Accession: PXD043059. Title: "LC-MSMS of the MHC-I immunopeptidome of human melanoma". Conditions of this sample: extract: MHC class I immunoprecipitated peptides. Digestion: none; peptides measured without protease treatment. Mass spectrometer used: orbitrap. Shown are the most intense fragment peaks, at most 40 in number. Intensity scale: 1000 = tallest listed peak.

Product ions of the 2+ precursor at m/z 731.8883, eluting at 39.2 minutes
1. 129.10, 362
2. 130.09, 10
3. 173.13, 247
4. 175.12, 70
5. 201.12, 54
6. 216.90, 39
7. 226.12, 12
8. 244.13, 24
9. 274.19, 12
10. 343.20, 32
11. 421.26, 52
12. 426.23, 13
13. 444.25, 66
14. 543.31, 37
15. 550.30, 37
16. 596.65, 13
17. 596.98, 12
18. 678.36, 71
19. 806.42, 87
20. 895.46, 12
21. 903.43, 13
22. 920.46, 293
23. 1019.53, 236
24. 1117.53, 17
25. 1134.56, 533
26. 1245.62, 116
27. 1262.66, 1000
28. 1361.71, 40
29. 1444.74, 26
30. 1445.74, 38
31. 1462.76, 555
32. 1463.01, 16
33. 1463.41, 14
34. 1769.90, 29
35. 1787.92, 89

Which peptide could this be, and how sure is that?
TVKDVNQQEFVR (99%)

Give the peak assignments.
173.13: a2
175.12: y1
201.12: b2
244.13: int(KD)
274.19: y2
343.20: int(VKD)
421.26: y3
426.23: b4-18
444.25: b4
543.31: b5
550.30: y4
678.36: y5
806.42: y6
895.46: b8-18
903.43: y7-17
920.46: y7
1019.53: y8
1117.53: y9-17
1134.56: y9
1245.62: y10-17
1262.66: y10
1361.71: y11
1462.76: precursor

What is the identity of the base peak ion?
Identity of m/z 1262.66: y10 - the last 10 residues (KDVNQQEFVR), charge 1+.

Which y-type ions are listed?
y1, y2, y3, y4, y5, y6, y7, y8, y9, y10 and y11.